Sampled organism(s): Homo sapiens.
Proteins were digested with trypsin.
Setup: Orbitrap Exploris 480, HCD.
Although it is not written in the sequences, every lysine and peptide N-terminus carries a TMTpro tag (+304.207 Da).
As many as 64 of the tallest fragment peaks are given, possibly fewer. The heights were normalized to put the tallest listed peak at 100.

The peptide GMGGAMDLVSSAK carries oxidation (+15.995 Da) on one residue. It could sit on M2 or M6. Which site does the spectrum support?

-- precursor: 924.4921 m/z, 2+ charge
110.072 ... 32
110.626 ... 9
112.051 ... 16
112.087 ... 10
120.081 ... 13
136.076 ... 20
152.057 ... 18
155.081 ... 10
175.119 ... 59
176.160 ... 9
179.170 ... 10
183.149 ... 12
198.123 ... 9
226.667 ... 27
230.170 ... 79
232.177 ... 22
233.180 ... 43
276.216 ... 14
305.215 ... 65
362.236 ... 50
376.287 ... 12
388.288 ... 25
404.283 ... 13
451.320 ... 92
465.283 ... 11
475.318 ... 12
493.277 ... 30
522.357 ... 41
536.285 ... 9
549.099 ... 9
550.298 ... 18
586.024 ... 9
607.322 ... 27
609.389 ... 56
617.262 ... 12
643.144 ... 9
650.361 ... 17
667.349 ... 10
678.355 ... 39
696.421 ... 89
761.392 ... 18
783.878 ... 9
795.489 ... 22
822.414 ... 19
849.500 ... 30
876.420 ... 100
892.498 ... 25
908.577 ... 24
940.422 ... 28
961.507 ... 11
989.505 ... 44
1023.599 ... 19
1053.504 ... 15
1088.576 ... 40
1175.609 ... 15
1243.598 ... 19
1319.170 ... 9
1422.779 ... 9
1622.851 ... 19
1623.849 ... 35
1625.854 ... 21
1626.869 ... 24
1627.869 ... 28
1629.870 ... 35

M6 fits b2 at 493.277, b4 at 607.322 and b5 at 678.355; the alternative, M2, fails to. It is on M6, making the peptide GMGGAM[Oxidation]DLVSSAK.

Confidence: 99%
Peak labels: cleaved tag (305.215), b1 (362.236), y1 (451.320), a2 (465.283), b2 (493.277), y2 (522.357), b3 (550.298), b4 (607.322), y3 (609.389), a5 (650.361), b5 (678.355), y4 (696.421), b6-CH4SO (761.392), y5 (795.489), b7-CH4SO (876.420), prec-CH4SO^2 (892.498), y6 (908.577), b7 (940.422), b8-CH4SO (989.505), y7 (1023.599), b8 (1053.504), b9-CH4SO (1088.576), b10-CH4SO (1175.609)